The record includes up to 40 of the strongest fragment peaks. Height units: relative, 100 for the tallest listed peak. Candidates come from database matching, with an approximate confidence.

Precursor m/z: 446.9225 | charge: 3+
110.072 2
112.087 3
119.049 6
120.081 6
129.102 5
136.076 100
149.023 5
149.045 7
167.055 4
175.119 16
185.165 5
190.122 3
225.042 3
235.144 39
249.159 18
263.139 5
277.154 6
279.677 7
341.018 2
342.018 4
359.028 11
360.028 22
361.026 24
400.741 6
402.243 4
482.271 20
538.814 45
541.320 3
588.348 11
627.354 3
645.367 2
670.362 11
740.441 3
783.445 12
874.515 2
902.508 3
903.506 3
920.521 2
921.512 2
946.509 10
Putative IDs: {"YVIYIERVQR": "near certain, 99%"}
Formula: C62H99N17O16; Calculated mass: 1337.7456 Da; Mass error: +0.1 ppm; Matched intensity: 71%; Precursor neutral mass: 1337.746 Da
Peak labels:
- imm R-17, 112.09
- imm Y, 136.08
- y1, 175.12
- a2, 235.14
- int. IY-28, 249.16
- b2, 263.14
- int. IY, 277.15
- y4(2+), 279.68
- y6(2+), 400.74
- y3, 402.24
- y7(2+), 482.27
- y8(2+), 538.81
- y4-17, 541.32
- y9(2+), 588.35
- y5-17, 670.36
- y6-17, 783.45
- y7-17, 946.51

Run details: The sample was taken from Homo sapiens. Proteome profiling of primary human endothelial cells and fibroblasts activated with interleukin 1-beta, fractionated into secreted, cytoplasmic and nuclear proteins and quantified label-free. This dataset holds the nuclear protein fraction of untreated (control) normal human dermal fibroblasts. Experimental condition: material: primary fibroblasts; treatment: untreated control; extract: nuclear protein fraction; method: LC-MS/MS Q Exactive, data-dependent, label-free. Proteins were proteolysed with trypsin. Fragmentation | HCD.